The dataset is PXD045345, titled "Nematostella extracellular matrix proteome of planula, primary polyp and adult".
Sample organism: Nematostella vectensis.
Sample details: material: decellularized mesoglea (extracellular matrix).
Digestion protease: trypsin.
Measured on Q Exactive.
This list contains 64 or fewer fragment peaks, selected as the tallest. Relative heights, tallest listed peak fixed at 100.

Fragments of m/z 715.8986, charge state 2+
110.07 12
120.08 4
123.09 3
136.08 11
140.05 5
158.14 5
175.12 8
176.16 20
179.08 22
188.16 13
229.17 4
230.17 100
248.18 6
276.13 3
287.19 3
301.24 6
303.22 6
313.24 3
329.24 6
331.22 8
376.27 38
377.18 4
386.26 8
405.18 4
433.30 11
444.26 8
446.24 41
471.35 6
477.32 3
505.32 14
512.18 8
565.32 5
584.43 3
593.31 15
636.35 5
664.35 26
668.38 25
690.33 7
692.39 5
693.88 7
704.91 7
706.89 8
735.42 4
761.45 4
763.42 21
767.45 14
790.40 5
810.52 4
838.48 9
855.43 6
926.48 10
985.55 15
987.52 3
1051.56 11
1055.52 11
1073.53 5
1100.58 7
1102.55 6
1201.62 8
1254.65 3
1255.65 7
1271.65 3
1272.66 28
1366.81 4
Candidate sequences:
#1 (+229.16)-TDFAVYEK(+229.16), probability 0.99
Modifications: a TMT 6/10/11-plex tag on the N-terminus and a TMT 6/10/11-plex tag on K8; Monoisotopic mass: 1429.7859 Da; Mass error: -2.3 ppm; Explained intensity: 57%; Backbone bonds with an ion: 7 of 7; Order not fixed by the main ion series: none
Peak labels: 376.27 y1; 505.32 y2; 668.38 y3; 767.45 y4; 838.48 y5; 985.55 y6; 1100.58 y7; 331.22 b1; 446.24 b2; 593.31 b3; 664.35 b4; 763.42 b5; 926.48 b6; 1055.52 b7; 303.22 a1; 565.32 a3; 636.35 a4; 735.42 a5; 706.89 parent-H2O 2+; 120.08 Imm-F; 136.08 Imm-Y; 230.17 tag ion